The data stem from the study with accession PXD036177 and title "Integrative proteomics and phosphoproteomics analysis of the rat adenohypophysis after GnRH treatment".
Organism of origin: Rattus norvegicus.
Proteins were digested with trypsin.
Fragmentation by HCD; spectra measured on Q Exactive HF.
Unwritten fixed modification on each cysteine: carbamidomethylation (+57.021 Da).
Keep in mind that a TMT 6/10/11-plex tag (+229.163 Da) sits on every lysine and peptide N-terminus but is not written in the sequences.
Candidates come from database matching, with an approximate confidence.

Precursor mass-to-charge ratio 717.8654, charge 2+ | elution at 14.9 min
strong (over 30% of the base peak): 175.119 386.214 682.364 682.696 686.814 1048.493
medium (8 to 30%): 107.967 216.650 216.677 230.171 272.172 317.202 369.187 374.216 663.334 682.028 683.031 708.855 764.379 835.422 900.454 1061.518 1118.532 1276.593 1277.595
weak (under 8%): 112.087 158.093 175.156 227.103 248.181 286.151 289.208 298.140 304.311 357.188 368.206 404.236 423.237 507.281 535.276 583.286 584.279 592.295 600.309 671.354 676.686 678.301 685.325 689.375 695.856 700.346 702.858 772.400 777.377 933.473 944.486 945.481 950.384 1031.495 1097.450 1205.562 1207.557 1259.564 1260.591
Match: SSMGATAPEAQR
P(correct): 99%
PTMs: only the fixed ones; Molecular formula: C55[13C]4H100N17[15N]O21S; Calculated mass: 1433.7136 Da; Share of listed intensity explained: 34%; Cleavages seen: 9 of 11; Species: Rattus norvegicus; Order taken from the database: P8-E9, A10-Q11
Marked peaks: 175.119 [y1 +R], 374.216 [y3 +AQ], 600.309 [y5 +PE], 671.354 [y6 +A], 772.400 [y7 +T], 900.454 [y9 +GA], 1031.495 [y10 +M], 1118.532 [y11 +S], 317.202 [b1 +S], 404.236 [b2 +S], 535.276 [b3 +M], 592.295 [b4 +G], 663.334 [b5 +A], 764.379 [b6 +T], 835.422 [b7 +A], 1061.518 [b9 +PE], 1260.591 [b11 +AQ], 158.093 [y1-NH3], 286.151 [y2-NH3], 357.188 [y3-NH3], 583.286 [y5-NH3], 289.208 [a1], 507.281 [a3], 708.855 [parent-H2O 2+], 298.140 [int(APE)], 112.087 [imm(R-NH3)], 230.171 [whole tag]